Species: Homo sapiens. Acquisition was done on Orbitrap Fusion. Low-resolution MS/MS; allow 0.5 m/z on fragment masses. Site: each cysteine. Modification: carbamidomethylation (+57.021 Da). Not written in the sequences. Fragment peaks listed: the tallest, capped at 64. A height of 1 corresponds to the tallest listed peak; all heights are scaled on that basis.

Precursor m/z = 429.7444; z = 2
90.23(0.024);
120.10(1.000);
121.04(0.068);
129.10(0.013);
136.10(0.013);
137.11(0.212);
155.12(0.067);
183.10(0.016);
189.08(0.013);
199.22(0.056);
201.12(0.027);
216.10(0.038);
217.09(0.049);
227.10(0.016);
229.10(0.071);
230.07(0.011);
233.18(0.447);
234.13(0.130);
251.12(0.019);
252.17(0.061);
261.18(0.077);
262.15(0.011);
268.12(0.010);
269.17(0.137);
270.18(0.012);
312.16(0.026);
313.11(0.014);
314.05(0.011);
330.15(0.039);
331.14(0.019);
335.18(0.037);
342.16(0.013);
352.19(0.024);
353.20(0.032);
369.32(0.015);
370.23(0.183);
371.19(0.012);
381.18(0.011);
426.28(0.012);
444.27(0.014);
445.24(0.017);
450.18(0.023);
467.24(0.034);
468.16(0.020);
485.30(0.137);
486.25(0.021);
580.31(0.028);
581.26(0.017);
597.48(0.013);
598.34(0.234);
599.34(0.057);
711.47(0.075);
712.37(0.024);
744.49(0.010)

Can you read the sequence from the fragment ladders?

The neutral mass is 857.474 Da for the 2+ precursor at m/z 429.7444.

y series read C-terminus first; origin at water plus a proton (19.018):
y 155.12: +136.10 = an open gap
y 370.23: +215.11 = a gap that fits K/Q + S, or N + T (order open)
y 485.30: +115.07 = D
y 598.34: +113.04 = L/I
y 711.47: +113.13 = L/I
Subtract the last y ion from the whole peptide (MH+): 147.01 = F

These steps get as far as FLLD(215.11 Da)(136.10 Da), leaving the gaps open. L is written for L/I.

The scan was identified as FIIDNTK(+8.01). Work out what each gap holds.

NT accounts for the 215.11 gap (calc. 215.091).
K(+8.01) accounts for the 136.10 gap (calc. 136.109).
The whole peptide comes to 857.474 Da, against 857.474 measured.

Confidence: probable
Lower-ranked matches: FIIDTNK(+8.01), unlikely
Fragment assignments (top candidate): [(155.12, "y1"), (370.23, "y3"), (485.30, "y4"), (598.34, "y5"), (711.47, "y6"), (261.18, "b2"), (137.11, "y1-H2O"), (352.19, "y3-H2O"), (353.20, "y3-NH3"), (467.24, "y4-H2O"), (580.31, "y5-H2O"), (233.18, "a2"), (371.19, "y3 iso1"), (486.25, "y4 iso1"), (599.34, "y5 iso1"), (712.37, "y6 iso1")]